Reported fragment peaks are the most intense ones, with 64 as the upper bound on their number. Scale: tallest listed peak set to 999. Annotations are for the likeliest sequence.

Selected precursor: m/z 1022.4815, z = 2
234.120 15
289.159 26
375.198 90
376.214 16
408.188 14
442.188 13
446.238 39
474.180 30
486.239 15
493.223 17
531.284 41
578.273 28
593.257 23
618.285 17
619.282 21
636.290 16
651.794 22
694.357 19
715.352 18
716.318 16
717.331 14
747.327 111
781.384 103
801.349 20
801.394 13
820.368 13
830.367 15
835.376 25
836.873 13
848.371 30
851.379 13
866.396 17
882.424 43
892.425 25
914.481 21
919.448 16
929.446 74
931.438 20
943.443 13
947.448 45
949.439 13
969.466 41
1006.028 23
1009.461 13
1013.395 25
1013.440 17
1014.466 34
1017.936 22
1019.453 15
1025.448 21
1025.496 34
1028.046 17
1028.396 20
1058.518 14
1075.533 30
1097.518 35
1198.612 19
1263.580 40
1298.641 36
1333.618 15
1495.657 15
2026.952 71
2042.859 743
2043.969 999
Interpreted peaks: a2 = 234.120 | y2 = 289.159 | b3 = 375.198 | b4 = 446.238 | b5-NH3 = 486.239 | y4 = 531.284 | b6 = 618.285 | y5 = 694.357 | b7 = 747.327 | y6 = 781.384 | b8-H2O = 830.367 | y15++ = 835.376 | b8 = 848.371 | y7 = 882.424 | a9 = 919.448 | b9-H2O = 929.446 | b9 = 947.448 | y8 = 969.466 | y9 = 1097.518 | b12 = 1263.580 | b14-H2O = 1495.657
Proposed sequence: NFIAGDETVQSTSYEINR (secure)
PTMs: none | Chemical formula: C87H134N24O33 | Calculated monoisotopic mass: 2042.9545 Da | Error: -3.0 ppm | Share of listed intensity explained: 25% | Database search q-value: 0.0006 | From protein: TonB-linked outer membrane protein, SusC/RagA family (SAMN05444388_101374, A0A1M5GE35) | Protein positions: 798-815 | Organism: Flavobacterium johnsoniae | Neutral mass: 2042.948 Da | Stretches of unproven order: N1-I3, G5-D6, E15-I16, N17-R18

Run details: Source species: Flavobacterium johnsoniae. Sample details: medium: CYE medium. Digested with trypsin. These spectra were measured on timsTOF Pro.